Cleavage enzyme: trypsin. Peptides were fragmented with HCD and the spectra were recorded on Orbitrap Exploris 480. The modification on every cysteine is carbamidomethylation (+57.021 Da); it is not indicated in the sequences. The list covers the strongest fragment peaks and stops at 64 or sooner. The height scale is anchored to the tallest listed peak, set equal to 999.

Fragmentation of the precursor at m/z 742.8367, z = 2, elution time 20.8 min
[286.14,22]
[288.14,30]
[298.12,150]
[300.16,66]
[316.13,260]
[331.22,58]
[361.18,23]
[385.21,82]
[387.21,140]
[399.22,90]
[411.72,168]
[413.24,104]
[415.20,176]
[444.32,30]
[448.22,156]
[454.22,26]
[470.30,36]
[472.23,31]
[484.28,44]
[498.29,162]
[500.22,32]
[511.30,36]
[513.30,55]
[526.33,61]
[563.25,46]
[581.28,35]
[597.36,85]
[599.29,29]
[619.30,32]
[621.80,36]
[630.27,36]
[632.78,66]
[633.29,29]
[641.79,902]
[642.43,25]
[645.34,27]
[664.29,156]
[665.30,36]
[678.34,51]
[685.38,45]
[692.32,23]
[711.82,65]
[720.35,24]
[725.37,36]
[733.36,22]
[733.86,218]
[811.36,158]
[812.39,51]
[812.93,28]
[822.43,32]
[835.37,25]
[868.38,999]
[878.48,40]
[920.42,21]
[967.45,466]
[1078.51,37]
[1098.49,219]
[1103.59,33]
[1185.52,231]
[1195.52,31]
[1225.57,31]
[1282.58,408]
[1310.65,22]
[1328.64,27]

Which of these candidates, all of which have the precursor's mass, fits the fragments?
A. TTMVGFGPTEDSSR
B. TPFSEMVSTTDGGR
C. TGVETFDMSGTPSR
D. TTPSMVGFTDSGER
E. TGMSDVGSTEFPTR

Answer: D
Matched b and y ion counts: 3 for A, 1 for B, 2 for C, 13 for D and 1 for E.

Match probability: 0.99
Peak assignments: y8 = 868.38 | y12++ = 641.79 | y9 = 967.45 | y12 = 1282.58 | int PSM = 316.13 | y11 = 1185.52 | y10 = 1098.49 | int PSMV = 415.20 | y7 = 811.36 | y6 = 664.29 | y4 = 448.22 | int PSM-H2O = 298.12 | y12-H2O++ = 632.78 | b3 = 300.16 | y5 = 563.25 | b5-H2O = 500.22 | int MVG = 288.14 | b6-H2O = 599.29 | y3 = 361.18 | y13++ = 692.32 | int TPS = 286.14